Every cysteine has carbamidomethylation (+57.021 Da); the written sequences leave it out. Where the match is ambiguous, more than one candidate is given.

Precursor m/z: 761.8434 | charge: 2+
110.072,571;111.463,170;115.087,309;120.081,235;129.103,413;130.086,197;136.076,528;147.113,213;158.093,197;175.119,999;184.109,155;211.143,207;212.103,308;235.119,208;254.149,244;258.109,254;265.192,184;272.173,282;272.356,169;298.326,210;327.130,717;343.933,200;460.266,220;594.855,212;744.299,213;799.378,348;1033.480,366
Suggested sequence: PNDYPHYEFNAR (leaning, 80%)
Measured neutral mass: 1521.672 Da
Peaks accounted for:
- 175.119: y1
- 799.378: y6
- 1033.480: y8
- 212.103: b2
- 327.130: b3
- 158.093: y1-NH3
- 184.109: a2
- 235.119: internal PH
- 110.072: imm H
- 120.081: imm F
- 136.076: imm Y

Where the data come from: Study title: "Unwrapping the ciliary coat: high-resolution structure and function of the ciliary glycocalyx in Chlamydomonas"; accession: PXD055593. Derived from Chlamydomonas reinhardtii. Experimental condition: strain: M32; genotype: wild type; material: isolated cilia. The peptides result from digestion with trypsin. Data were collected with HCD fragmentation on Q Exactive HF.